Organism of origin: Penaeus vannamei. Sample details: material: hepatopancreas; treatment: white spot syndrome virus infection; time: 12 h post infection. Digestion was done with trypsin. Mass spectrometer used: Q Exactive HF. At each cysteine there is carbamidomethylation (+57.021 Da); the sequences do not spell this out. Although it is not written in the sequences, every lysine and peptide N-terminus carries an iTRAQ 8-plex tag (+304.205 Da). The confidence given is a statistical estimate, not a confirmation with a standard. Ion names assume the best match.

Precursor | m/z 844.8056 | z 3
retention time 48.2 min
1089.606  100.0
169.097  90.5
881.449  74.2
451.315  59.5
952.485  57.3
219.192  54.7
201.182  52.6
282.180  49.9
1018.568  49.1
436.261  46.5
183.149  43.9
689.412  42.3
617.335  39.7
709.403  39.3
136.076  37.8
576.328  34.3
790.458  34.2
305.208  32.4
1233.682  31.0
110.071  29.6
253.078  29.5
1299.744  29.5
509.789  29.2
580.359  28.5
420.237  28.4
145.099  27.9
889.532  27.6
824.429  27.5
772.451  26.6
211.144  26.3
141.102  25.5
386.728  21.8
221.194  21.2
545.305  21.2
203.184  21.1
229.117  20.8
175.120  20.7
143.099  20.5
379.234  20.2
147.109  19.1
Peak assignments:
  451.315 y1 +K
  580.359 y2 +E
  709.403 y3 +E
  824.429 y4 +N(+0.98)
  881.449 y5 +G
  952.485 y6 +A
  617.335 y9^2 +PAI
  420.237 b1 +D
  576.328 b3 +GV
  689.412 b4 +L
  790.458 b5 +T
  889.532 b6 +V
  1018.568 b7 +E
  1089.606 b8 +A
  1299.744 b10 +PL
  772.451 b5-18
  141.102 AP-28 internal
  169.097 AP internal
  183.149 PL-28 internal
  211.144 PL internal
  229.117 VE internal
  282.180 APL internal
  379.234 APLP internal
Best candidate: DGVLTVEAPLPAIAGN(+0.98)EEK
Reliability: 99%
Modifications: deamidation on N16
Formula: C98[13C]14H186N26[15N]2O37
Calculated monoisotopic mass: 2531.3944 Da
Bond coverage: 14 of 18
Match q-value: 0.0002
From protein: Heat shock protein (C7M84_005062, A0A423TIS3)
Protein positions: 159-177
Order not shown by the fragments: G2-V3, P9-L10, P11-I13